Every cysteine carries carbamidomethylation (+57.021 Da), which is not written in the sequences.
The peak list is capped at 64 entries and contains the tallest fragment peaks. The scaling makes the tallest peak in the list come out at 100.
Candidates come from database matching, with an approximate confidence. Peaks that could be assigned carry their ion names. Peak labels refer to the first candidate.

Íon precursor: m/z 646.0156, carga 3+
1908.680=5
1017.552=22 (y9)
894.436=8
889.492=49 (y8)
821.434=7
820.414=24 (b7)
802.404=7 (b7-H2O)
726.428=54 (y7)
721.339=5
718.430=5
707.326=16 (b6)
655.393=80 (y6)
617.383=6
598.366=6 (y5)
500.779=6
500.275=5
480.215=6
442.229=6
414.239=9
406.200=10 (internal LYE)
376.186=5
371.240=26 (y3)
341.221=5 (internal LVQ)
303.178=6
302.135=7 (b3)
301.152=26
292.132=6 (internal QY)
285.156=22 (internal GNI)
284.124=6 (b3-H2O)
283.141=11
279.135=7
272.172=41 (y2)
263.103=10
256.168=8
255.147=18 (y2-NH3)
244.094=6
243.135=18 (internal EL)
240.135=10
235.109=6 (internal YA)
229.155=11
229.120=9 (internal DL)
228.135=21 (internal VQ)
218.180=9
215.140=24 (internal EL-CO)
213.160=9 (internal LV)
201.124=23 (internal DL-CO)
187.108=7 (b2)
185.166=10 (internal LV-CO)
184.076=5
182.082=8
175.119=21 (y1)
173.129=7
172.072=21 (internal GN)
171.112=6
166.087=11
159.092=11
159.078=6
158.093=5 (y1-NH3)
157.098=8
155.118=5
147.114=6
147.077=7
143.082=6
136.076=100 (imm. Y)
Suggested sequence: VSDLYELVQYAGNIVPR - high
Modifications: none | Formula: C88H138N22O27 | Error: +7.6 ppm | Matched intensity: 72% | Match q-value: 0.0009 | Source protein: Vacuolar protein sorting-associated protein 35 (NEMVEDRAFT_v1g161846, A7RRD4) | Location: 62-78 | Taxon: Nematostella vectensis | Stretches of unproven order: V1-S2, L4-E6, N13-I14

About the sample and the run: The origin of the sample is Nematostella vectensis. Experimental condition: material: whole polyps (3 females pooled); strain: North Carolina population; treatment: control (20 °C, normal conditions). Proteolytic enzyme: trypsin. Instrument used: Q Exactive. Fragmentation used: HCD.